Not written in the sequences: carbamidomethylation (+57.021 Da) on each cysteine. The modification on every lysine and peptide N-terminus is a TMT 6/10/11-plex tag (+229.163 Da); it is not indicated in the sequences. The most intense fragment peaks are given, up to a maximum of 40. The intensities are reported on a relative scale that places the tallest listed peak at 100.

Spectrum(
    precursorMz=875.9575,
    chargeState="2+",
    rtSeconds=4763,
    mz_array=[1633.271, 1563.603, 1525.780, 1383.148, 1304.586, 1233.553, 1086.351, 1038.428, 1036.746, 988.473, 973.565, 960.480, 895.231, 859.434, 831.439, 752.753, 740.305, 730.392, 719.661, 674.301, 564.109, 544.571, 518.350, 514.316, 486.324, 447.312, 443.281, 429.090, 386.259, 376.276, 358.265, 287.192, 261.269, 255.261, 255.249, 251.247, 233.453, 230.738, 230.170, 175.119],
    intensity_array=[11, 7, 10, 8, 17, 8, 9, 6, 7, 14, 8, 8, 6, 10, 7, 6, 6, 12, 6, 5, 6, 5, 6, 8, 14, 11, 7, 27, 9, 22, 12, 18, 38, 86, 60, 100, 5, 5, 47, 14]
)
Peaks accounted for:
intact tag: 230.170
b1: 287.192
a2: 358.265
y1: 376.276
b2: 386.259
b3: 443.281
y2: 447.312
a4: 486.324
b4: 514.316
y3: 518.350
b6: 730.392
a7: 831.439
b7: 859.434
a8: 960.480
b8: 988.473
b10: 1233.553
b11: 1304.586
Candidates, best first:
* GVGASEEEMNAAK 99%
Formula: C67[13C]8H125N17[15N]2O26S
Theoretical neutral mass: 1749.8973 Da
Cleavages seen: 10 of 12
Protein match: Scinderin like b (A0A3Q2DR80)
Position in protein: 535-547
Species: Cyprinodon variegatus
Precursor neutral mass: 1749.900 Da
Residues whose order the peaks leave open: S5-E6, M9-N10

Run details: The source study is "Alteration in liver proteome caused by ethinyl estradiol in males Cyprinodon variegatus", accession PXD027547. Sample: Cyprinodon variegatus. Conditions of this sample: run type: fraction series; material: liver; sex: male; TMT mix: 5 ethinyl estradiol 100 ng/L pools and 5 solvent control (DMSO) pools; time: 7 days exposure. Proteins were digested with trypsin. Data were collected on LTQ Orbitrap Elite.